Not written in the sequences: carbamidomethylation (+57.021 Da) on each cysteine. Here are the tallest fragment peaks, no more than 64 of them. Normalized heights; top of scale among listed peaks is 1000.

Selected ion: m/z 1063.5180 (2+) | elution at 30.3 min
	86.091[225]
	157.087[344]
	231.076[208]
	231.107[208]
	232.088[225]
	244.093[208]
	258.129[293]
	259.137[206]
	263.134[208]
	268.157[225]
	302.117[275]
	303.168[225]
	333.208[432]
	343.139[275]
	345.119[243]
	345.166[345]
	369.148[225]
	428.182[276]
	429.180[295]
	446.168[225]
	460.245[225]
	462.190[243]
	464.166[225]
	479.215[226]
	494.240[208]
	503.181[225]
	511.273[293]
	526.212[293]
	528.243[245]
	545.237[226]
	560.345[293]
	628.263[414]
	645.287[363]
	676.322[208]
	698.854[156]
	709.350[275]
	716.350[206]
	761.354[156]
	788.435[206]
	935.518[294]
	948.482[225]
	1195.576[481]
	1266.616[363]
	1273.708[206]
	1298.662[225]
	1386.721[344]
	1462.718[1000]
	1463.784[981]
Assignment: TMSSGVTPVAMEFLDNLSVK
Confidence: probable
PTMs: none
Error: -10.4 ppm
Share of listed intensity explained: 37%
Cleavages seen: 9 of 19
Organism: Helicobacter pylori
Measured neutral mass: 2125.021 Da
Order taken from the database: T1-G5, V6-T7, M11-E12, L14-D15, N16-L17, S18-K20
Peak identities: 333.21 -> y(3); 560.35 -> y(5); 788.44 -> y(7); 935.52 -> y(8); 1195.58 -> y(10); 1266.62 -> y(11); 1462.72 -> y(13); 464.17 -> b(5); 761.35 -> b(8); 302.12 -> b(3)-H2O; 446.17 -> b(5)-H2O; 545.24 -> b(6)-H2O; 232.09 -> internal-SSG; 268.16 -> internal-PVA; 345.17 -> internal-SGVT; 528.24 -> internal-PVAME

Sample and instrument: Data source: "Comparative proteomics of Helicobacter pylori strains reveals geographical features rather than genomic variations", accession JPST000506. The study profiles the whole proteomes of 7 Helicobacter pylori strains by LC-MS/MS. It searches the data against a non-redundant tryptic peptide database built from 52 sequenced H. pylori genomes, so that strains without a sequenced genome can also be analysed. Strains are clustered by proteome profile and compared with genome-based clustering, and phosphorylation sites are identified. Experimental condition: organism: Helicobacter pylori. The enzyme used for digestion was trypsin.